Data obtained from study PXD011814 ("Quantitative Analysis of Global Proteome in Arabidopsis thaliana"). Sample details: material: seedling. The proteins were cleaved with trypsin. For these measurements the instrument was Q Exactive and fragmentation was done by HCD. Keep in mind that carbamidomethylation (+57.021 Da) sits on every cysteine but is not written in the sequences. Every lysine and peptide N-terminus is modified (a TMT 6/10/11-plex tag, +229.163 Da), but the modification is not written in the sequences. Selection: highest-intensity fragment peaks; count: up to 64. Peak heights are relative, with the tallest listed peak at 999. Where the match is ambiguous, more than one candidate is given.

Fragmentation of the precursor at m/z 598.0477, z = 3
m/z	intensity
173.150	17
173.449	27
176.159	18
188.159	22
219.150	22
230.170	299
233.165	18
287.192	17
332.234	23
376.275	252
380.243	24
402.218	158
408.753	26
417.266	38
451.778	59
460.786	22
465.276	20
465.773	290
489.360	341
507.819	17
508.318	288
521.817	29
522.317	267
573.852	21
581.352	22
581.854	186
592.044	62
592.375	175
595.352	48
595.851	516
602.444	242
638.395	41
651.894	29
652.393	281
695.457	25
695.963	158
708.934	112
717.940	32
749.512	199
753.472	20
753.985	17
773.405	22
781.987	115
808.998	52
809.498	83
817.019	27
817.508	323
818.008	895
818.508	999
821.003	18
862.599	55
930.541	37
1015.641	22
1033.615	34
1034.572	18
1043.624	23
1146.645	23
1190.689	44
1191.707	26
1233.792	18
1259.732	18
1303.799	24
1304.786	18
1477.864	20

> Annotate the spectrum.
{"376.275": "y1", "489.360": "y2", "602.444": "y3", "749.512": "y4", "862.599": "y5", "695.963": "y8++", "753.472": "y9++", "287.192": "b1", "402.218": "b2", "380.243": "b3++", "408.753": "b4++", "930.541": "b5", "465.773": "b5++", "1043.624": "b6", "522.317": "b6++", "1190.689": "b7", "595.851": "b7++", "652.393": "b8++", "708.934": "b9++", "592.044": "prec-H2O+++", "592.375": "prec-NH3+++", "230.170": "tag ion"}

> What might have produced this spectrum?
GDKGNLFILK (99%)

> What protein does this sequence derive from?
Probable plastid-lipid-associated protein 4, chloroplastic (PAP4, Q9LU85), residues 223 to 232 (shared; other genes: 2).

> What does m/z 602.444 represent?
The peak at m/z 602.444 is the ion y3, which here means the last 3 residues (ILK), charge 1+.

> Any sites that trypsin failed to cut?
It contains 1, located after K3.

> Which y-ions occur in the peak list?
y1, y2, y3, y4, y5, y8 and y9.